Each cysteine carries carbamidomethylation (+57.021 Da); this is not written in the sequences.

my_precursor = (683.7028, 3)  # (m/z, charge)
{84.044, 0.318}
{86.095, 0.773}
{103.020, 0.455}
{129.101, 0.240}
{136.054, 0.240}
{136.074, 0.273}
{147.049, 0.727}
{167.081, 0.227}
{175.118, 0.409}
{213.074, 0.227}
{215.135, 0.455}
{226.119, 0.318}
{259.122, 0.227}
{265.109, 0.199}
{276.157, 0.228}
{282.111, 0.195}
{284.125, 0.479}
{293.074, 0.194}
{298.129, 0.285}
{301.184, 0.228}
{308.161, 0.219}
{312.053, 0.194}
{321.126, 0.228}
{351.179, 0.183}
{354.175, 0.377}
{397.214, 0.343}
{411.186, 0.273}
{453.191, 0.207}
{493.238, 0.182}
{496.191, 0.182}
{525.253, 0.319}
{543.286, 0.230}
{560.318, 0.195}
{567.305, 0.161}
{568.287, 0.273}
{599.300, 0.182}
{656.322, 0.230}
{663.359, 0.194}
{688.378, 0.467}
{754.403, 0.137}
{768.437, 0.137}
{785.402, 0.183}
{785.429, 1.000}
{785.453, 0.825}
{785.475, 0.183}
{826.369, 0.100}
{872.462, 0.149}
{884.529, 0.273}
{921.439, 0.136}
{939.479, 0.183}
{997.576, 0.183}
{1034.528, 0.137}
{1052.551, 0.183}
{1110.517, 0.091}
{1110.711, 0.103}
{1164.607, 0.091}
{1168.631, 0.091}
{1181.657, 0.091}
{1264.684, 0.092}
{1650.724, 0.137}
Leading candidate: LEEGINPDALLVPQQGVTR
Confidence: 90%
Modifications: none; Error: -1.8 ppm; Intensity explained: 37%; Bond coverage: 7 of 18; Neutral mass: 2048.087 Da; Order taken from the database: L1-I5, P7-L10, L11-V12, Q15-T18
Peaks accounted for: 175.118 = y1 +R, 560.318 = y5, 688.378 = y6 +Q, 785.429 = y7 +P, 997.576 = y9 +LV, 754.403 = y14 2+, 656.322 = b6, 1264.684 = b12, 543.286 = y5-NH3, 411.186 = b4-H2O, 921.439 = b9-H2O, 1034.528 = b10-H2O, 215.135 = a2, 284.125 = internal PDA, 354.175 = internal PQQ, 84.044 = E-H2O immonium, 86.095 = L/I immonium

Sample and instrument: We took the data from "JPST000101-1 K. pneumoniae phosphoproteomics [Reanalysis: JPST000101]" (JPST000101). The sample under study is from Klebsiella pneumoniae. The proteins were cleaved with trypsin. Instrument used: TripleTOF 5600.